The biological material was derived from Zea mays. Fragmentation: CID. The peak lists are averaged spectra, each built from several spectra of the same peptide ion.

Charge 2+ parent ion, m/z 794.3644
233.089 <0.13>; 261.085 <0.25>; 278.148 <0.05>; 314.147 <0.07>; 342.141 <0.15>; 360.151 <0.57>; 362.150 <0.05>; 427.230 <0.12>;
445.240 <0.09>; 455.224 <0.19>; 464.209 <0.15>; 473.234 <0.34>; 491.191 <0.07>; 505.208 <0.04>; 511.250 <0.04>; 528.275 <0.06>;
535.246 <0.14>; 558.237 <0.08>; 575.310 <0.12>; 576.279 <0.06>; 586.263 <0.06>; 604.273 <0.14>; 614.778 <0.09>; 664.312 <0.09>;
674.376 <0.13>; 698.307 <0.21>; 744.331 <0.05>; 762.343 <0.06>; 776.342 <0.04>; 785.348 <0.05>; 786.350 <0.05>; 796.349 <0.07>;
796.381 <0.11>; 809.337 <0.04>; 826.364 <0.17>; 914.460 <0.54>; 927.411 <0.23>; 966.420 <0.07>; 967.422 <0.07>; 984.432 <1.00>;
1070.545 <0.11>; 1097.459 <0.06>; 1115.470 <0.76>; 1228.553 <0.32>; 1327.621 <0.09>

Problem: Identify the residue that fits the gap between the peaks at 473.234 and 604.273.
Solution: Observed difference: 131.039. Matching residue: methionine (M). Residue mass: 131.040.

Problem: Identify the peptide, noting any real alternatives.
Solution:
1. EMVIMGTQYAGEMK 99%

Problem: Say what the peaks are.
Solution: y2 278.148, y4 464.209, y5 535.246, y6 698.307, y7 826.364, y8 927.411, y9 984.432, y10 1115.470, y10(2+) 558.237, y11 1228.553, y11(2+) 614.778, y12 1327.621, y12(2+) 664.312, b2 261.085, b3 360.151, b4 473.234, b5 604.273, b7 762.343, y7-17 809.337, y9-18 966.420, y10-18 1097.459, b3-18 342.141, b4-18 455.224, b5-18 586.263, b7-18 744.331, a2 233.089, a4 445.240, a5 576.279, p-18(2+) 785.348, y9-18 iso1 967.422